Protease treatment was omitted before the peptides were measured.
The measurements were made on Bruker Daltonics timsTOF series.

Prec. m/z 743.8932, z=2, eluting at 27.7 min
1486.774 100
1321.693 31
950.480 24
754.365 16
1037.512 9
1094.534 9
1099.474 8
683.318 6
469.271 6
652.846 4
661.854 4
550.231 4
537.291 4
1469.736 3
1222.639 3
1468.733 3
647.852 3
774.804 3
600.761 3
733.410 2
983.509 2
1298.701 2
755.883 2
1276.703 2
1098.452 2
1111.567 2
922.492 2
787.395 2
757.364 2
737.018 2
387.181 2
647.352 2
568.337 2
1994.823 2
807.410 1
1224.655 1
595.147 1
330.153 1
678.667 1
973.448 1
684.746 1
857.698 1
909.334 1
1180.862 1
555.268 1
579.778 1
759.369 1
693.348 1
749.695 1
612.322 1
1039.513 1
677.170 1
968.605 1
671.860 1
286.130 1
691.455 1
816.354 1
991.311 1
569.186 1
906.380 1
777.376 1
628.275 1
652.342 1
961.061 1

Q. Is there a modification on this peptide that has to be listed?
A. Reportable modification: yes; acetylation on the N-terminus.

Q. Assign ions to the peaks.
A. 330.15 = b2 | 469.27 = internal-PVSGK | 537.29 = y5 | 555.27 = b4 | 568.34 = internal-PVSGKV | 652.34 = b12-18^2 | 652.85 = b12-17^2 | 683.32 = b5 | 733.41 = y7 | 754.37 = b6 | 922.49 = a8 | 950.48 = b8 | 1037.51 = b9 | 1094.53 = b10 | 1222.64 = b11 | 1321.69 = b12 | 1486.77 = precursor

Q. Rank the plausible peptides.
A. (+42.01)-MRPQQAPVSGKVF, confident

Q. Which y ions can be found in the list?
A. y5 and y7.

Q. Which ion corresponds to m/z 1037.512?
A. Peak m/z 1037.512 -> b9: the first 9 residues (MRPQQAPVS), charge 1+.

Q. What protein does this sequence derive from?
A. Golgin subfamily A member 7 (GOLGA7, Q7Z5G4), residues 1 to 13.

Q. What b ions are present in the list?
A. b2, b4, b5, b6, b8, b9, b10, b11 and b12.